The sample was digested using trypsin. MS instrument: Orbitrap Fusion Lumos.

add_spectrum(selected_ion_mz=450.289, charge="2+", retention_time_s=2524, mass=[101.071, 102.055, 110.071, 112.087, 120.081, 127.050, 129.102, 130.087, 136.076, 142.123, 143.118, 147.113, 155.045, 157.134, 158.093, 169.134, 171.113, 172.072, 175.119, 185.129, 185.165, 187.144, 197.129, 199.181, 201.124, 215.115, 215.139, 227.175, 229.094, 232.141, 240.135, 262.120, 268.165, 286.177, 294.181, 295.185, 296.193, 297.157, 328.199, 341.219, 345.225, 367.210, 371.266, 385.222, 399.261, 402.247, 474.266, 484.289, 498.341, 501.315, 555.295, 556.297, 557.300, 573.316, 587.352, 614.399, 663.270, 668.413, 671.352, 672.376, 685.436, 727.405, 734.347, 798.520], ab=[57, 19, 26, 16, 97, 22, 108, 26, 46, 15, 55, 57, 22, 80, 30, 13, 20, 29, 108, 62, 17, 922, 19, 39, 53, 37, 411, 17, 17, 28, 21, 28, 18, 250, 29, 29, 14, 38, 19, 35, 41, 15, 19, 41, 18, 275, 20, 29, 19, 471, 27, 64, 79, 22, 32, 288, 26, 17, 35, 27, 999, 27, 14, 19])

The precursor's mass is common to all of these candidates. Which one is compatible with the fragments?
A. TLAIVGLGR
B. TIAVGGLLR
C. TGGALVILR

TLAIVGLGR, option A. Totals of matched b and y ions: 11 for A, 6 for B and 2 for C.

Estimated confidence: near certain
What each peak is: y1 (175.119), y2 (232.141), y3 (345.225), y4 (402.247), y5 (501.315), y6 (614.399), y7 (685.436), y8 (798.520), b2 (215.139), b3 (286.177), b4 (399.261), y1-NH3 (158.093), y2-NH3 (215.115), y3-NH3 (328.199), y4-NH3 (385.222), y5-NH3 (484.289), y7-NH3 (668.413), b2-H2O (197.129), b3-H2O (268.165), a2 (187.144), a4 (371.266), int(GL-CO) (143.118), int(LA-CO) (157.134), int(GL) (171.113), int(LA) (185.129), int(AIVG) (341.219), imm(R-NH3) (112.087)